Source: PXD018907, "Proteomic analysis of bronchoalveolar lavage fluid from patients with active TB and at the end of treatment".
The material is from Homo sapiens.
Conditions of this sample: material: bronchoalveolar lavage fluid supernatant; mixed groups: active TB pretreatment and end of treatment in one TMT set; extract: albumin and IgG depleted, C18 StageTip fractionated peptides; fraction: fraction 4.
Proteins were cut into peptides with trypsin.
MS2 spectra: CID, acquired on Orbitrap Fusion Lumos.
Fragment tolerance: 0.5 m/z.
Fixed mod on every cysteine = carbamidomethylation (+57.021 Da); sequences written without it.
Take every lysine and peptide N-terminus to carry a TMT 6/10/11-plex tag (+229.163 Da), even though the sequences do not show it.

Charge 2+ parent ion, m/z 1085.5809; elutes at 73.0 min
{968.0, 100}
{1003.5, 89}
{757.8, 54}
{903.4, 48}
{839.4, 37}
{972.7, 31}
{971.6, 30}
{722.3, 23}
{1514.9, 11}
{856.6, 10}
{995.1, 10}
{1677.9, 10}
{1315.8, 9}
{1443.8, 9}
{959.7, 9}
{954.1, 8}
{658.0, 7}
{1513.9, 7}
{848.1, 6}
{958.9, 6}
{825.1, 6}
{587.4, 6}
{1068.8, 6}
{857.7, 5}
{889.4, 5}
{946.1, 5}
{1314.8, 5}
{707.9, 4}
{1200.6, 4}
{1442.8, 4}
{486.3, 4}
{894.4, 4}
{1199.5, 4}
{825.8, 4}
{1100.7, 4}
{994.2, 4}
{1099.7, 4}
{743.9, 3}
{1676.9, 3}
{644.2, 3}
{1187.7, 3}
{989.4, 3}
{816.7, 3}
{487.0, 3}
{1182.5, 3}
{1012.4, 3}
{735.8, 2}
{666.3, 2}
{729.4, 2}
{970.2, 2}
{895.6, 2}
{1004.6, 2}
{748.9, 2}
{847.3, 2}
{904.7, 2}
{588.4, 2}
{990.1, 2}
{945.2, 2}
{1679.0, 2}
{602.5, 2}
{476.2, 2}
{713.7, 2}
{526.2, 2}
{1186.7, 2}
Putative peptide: KGIVDQSQQAYQEAF (99%)
PTMs: only the fixed ones; Monoisotopic mass: 2169.1472 Da; Precursor error: +0.0 ppm; Bond coverage: 12 of 14; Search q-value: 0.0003; Protein: 14-3-3 protein zeta/delta (YWHAZ, P63104); Measured neutral mass: 2169.147 Da; Termini: one end was not made by the enzyme
Assignments:
{968.0, 100} n/a
{1003.5, 89} b14^2+
{757.8, 54} b3 or b10^2+
{903.4, 48} b12^2+
{839.4, 37} n/a
{972.7, 31} n/a
{971.6, 30} b5
{722.3, 23} b9^2+
{1514.9, 11} n/a
{856.6, 10} b4
{995.1, 10} n/a
{1677.9, 10} n/a
{1315.8, 9} n/a
{1443.8, 9} n/a
{959.7, 9} n/a
{954.1, 8} n/a
{658.0, 7} n/a
{1513.9, 7} b10
{848.1, 6} n/a
{958.9, 6} n/a
{825.1, 6} n/a
{587.4, 6} b1
{1068.8, 6} n/a
{857.7, 5} b4 M+1
{889.4, 5} n/a
{946.1, 5} n/a
{1314.8, 5} b8
{707.9, 4} n/a
{1200.6, 4} n/a
{1442.8, 4} b9
{486.3, 4} n/a
{894.4, 4} n/a
{1199.5, 4} y10
{825.8, 4} n/a
{1100.7, 4} n/a
{994.2, 4} n/a
{1099.7, 4} b6
{743.9, 3} n/a
{1676.9, 3} b11
{644.2, 3} b2
{1187.7, 3} n/a
{989.4, 3} n/a
{816.7, 3} n/a
{487.0, 3} n/a
{1182.5, 3} y10-NH3
{1012.4, 3} n/a
{735.8, 2} n/a
{666.3, 2} n/a
{729.4, 2} a3
{970.2, 2} n/a
{895.6, 2} n/a
{1004.6, 2} n/a
{748.9, 2} n/a
{847.3, 2} n/a
{904.7, 2} n/a
{588.4, 2} b1 M+1
{990.1, 2} n/a
{945.2, 2} n/a
{1679.0, 2} n/a
{602.5, 2} n/a
{476.2, 2} y4-H2O
{713.7, 2} n/a
{526.2, 2} n/a
{1186.7, 2} b7